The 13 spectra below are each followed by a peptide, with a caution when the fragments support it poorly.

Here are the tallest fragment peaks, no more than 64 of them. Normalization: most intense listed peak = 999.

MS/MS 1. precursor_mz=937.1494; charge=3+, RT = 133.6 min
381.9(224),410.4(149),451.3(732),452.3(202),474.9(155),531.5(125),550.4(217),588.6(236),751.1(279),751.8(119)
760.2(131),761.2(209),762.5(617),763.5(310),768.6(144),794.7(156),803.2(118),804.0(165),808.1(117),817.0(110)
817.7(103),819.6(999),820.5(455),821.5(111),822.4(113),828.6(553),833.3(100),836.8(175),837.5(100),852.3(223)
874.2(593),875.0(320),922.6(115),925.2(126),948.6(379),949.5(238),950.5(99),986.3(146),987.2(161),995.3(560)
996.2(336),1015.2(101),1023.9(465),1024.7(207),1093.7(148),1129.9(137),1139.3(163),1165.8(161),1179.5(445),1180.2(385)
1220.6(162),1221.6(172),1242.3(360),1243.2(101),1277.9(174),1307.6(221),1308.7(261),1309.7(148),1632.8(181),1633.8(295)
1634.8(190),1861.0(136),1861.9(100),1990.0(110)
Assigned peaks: nothing assigned
Candidate sequences: no reliable match

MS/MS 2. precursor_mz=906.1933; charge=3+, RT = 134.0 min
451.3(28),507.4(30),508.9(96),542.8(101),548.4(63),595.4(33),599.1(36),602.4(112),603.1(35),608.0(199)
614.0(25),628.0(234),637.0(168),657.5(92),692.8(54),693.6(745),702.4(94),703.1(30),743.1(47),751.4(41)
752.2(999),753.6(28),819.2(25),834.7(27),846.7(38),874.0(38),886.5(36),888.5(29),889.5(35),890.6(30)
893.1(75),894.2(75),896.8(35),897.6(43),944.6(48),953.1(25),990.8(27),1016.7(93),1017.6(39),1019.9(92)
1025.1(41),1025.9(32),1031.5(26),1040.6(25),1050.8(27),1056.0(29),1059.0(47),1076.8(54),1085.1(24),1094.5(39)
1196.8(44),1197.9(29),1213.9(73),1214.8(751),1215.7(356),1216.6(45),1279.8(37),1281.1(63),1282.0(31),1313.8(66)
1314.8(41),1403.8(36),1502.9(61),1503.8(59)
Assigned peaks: 752.2 = b(13)^2, 1214.8 = y(9), 693.6 = b(12)-H2O^2, 1215.7 = y(9) iso1, 608.0 = y(9)^2, 637.0 = b(11)-H2O^2, 602.4 = b(10)^2, 508.9 = y(7)^2, 702.4 = b(12)^2, 1016.7 = y(7), 657.5 = y(10)^2, 1313.8 = y(10), 548.4 = b(3), 1502.9 = b(13), 1503.8 = b(13) iso1, 944.6 = b(7), 1196.8 = y(9)-H2O, 1314.8 = y(10) iso1, 1017.6 = y(7) iso1, 1403.8 = b(12), 595.4 = y(3), 1197.9 = y(9)-H2O iso1, 451.3 = y(1), 1085.1 = y(19)^2
Candidate sequences:
1. [TMTpro]-AATPTVVSATSLVPTPNPISGK[TMTpro] (90%)

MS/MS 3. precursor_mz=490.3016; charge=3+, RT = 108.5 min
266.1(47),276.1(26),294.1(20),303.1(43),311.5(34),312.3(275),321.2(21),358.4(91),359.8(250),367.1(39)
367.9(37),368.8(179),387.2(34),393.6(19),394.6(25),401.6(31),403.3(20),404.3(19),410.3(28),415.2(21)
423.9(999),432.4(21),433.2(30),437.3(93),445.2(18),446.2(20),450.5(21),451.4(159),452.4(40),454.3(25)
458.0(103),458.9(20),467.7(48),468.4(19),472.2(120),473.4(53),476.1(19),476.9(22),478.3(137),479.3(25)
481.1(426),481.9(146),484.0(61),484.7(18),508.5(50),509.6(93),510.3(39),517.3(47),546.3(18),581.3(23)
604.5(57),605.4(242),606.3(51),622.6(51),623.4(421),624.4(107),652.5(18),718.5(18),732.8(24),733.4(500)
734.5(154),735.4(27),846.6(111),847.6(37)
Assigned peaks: 423.9 = b(5)^2, 733.4 = b(4), 481.1 = b(6)^2, 605.4 = y(3)-NH3, 451.4 = y(1), 734.5 = b(4) iso1, 846.6 = b(5), 509.6 = b(7)^2, 358.4 = b(4)-H2O^2, 606.3 = y(3)-NH3 iso1, 508.5 = y(2), 452.4 = y(1) iso1
Candidate sequences:
1. [TMTpro]-VISELNGK[TMTpro] via the M+1 peak (80%)

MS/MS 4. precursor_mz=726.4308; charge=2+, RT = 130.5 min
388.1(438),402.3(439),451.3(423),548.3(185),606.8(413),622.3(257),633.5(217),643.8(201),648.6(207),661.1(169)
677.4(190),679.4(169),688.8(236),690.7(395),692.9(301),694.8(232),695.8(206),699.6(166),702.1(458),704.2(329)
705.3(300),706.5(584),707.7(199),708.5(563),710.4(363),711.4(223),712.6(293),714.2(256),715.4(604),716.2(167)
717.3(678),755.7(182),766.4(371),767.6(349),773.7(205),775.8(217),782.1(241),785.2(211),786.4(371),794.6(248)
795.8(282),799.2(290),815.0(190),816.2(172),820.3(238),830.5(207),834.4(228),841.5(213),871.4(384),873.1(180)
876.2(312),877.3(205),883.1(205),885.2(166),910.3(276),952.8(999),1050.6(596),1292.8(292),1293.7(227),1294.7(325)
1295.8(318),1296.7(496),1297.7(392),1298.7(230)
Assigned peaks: nothing assigned
Candidate sequences: no peptide assigned

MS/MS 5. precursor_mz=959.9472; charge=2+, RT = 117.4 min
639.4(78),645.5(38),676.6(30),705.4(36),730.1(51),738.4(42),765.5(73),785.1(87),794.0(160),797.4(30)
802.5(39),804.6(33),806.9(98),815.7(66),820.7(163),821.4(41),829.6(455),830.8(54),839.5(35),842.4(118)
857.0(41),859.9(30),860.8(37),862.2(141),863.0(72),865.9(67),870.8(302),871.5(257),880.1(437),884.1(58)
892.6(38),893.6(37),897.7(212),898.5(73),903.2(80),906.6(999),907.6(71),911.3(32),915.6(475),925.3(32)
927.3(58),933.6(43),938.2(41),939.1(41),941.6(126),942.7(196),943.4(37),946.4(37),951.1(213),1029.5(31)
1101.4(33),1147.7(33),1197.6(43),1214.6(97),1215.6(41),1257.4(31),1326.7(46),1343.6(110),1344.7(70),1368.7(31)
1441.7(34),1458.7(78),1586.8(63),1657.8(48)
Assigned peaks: nothing assigned
Candidate sequences: no confident match

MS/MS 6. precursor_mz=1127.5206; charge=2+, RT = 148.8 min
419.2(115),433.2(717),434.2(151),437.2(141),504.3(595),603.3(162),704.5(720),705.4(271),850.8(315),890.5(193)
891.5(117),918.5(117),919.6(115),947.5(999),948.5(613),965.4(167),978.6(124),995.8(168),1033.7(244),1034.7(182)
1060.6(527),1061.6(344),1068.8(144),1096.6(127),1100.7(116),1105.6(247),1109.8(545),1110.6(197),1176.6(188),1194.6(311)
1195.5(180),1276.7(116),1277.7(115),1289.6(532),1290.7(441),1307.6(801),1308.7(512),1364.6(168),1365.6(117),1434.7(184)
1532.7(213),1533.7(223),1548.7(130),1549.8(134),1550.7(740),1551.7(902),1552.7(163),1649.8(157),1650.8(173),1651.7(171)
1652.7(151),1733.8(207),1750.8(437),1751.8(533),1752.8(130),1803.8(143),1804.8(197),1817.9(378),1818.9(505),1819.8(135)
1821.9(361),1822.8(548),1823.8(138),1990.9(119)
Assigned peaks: nothing assigned
Candidate sequences: no reliable match

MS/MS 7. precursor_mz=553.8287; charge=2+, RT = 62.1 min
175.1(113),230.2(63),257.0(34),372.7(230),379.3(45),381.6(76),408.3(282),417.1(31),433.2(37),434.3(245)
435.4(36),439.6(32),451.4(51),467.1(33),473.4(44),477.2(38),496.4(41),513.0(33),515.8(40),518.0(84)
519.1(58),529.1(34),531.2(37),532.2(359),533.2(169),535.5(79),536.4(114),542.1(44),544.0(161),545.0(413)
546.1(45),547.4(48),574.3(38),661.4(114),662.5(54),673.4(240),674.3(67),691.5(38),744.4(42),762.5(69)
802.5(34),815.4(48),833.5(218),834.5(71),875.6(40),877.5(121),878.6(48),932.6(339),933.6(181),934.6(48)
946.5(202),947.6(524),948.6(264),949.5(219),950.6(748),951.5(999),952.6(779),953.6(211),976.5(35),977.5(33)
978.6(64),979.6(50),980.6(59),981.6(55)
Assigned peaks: 545.0 = prec-H2O^2, 932.6 = b(6), 434.3 = b(1), 673.4 = y(6), 833.5 = b(5), 933.6 = b(6) iso1, 661.4 = b(3), 175.1 = y(1), 834.5 = b(5) iso1, 762.5 = b(4), 674.3 = y(6) iso1, 662.5 = b(3) iso1, 815.4 = b(5)-H2O, 744.4 = b(4)-H2O, 574.3 = y(5), 435.4 = b(1) iso1
Candidate sequences:
1. [TMTpro]-EVQTAVR (85%)

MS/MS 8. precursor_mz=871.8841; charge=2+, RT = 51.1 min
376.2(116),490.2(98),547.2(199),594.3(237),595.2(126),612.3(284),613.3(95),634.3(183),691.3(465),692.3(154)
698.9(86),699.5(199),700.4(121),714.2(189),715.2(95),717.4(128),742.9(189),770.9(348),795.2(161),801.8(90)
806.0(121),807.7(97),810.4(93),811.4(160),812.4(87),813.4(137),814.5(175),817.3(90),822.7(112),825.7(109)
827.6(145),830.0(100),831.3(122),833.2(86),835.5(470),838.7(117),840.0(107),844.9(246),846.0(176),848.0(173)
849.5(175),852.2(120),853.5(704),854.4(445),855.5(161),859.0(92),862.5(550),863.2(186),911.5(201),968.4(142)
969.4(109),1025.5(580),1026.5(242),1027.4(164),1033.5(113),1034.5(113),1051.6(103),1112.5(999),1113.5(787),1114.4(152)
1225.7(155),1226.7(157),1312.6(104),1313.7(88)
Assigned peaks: nothing assigned
Candidate sequences: no reliable match

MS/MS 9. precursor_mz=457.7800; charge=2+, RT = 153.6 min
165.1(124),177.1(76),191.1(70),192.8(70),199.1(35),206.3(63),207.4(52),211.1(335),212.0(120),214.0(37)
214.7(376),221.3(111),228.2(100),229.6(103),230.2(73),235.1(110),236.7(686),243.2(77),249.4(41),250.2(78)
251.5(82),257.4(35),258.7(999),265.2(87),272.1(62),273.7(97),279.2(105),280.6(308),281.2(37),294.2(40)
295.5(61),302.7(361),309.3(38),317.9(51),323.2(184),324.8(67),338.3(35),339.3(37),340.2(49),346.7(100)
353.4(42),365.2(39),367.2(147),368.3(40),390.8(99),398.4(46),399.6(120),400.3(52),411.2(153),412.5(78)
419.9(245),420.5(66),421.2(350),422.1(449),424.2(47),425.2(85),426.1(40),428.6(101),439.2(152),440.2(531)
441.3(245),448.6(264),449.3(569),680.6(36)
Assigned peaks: nothing assigned
Candidate sequences: unknown

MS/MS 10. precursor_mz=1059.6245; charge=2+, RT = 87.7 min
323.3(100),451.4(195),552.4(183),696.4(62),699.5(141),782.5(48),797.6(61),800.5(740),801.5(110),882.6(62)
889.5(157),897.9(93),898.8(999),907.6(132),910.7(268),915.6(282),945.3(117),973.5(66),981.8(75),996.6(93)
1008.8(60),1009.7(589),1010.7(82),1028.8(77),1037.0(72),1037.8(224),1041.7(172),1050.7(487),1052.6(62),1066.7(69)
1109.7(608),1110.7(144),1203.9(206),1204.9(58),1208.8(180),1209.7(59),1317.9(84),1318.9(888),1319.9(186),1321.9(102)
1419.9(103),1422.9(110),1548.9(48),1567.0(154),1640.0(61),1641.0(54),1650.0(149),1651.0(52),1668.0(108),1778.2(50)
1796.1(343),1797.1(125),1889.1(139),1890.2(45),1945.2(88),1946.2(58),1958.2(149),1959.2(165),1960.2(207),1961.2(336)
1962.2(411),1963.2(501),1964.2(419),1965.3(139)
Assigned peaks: nothing assigned
Candidate sequences: none found

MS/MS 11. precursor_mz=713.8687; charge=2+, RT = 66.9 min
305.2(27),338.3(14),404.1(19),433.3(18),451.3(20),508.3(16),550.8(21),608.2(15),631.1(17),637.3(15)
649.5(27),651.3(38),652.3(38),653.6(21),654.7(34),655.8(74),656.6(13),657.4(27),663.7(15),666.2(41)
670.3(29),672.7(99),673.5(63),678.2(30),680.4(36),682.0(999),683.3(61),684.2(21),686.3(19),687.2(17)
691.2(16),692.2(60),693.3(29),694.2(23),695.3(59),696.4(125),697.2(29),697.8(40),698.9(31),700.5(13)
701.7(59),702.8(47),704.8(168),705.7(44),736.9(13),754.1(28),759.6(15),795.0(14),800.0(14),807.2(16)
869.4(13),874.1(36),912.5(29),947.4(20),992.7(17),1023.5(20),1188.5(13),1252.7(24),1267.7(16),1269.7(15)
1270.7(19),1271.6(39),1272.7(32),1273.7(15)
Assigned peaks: nothing assigned
Candidate sequences: no reliable match

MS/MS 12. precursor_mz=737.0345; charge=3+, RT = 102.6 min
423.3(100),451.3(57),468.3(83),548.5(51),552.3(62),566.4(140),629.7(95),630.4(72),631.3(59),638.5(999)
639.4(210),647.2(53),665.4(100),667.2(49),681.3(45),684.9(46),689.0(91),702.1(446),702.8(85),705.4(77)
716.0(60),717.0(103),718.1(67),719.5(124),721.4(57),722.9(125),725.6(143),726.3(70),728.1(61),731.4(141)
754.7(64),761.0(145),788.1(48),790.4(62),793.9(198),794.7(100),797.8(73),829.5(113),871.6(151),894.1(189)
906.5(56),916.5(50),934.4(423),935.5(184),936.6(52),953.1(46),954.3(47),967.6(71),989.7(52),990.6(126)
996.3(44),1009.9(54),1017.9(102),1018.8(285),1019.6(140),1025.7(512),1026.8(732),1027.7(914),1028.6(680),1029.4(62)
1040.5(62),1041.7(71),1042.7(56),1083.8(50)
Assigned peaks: 638.5 = y(10)^2, 934.4 = b(5), 894.1 = b(12)^2, 935.5 = b(5) iso1, 871.6 = y(14)^2, 731.4 = prec-H2O^3, 829.5 = b(11)^2, 1017.9 = b(14)^2, 423.3 = y(3), 702.8 = y(11)^2, 468.3 = b(1), 967.6 = b(13)^2, 552.3 = y(4), 916.5 = b(5)-H2O, 681.3 = y(5)
Candidate sequences:
1. [TMTpro]-YYSSEPNNLREEFTR (95%)

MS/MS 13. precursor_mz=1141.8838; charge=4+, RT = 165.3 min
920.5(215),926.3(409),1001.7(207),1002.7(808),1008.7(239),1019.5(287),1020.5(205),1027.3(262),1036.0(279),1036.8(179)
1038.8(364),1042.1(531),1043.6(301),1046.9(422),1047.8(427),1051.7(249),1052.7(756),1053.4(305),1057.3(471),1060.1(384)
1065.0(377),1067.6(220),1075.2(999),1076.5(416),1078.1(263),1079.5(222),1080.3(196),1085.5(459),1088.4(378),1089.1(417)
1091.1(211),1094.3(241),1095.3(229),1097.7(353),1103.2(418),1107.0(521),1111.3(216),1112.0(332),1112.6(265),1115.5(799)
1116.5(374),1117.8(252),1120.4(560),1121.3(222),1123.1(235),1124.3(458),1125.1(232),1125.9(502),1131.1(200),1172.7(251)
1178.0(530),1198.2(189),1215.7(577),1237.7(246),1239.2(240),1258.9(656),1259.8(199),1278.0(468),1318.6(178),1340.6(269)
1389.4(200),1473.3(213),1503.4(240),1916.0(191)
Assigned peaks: nothing assigned
Candidate sequences: not identified

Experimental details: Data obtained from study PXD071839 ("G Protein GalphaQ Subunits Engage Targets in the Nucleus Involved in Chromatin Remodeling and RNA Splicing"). Organism of origin: Homo sapiens. Sample details: strain: HEK293A; material: cells; extract: streptavidin pulldown of biotinylated proteins; multiplexed conditions: Galphaq(Q209L)-TurboID, Galphaq(wild type)-TurboID, TurboID-CaaX control. The peptides result from digestion with trypsin. Measured on Orbitrap Fusion (CID). Fragment m/z values are accurate only to about 0.5.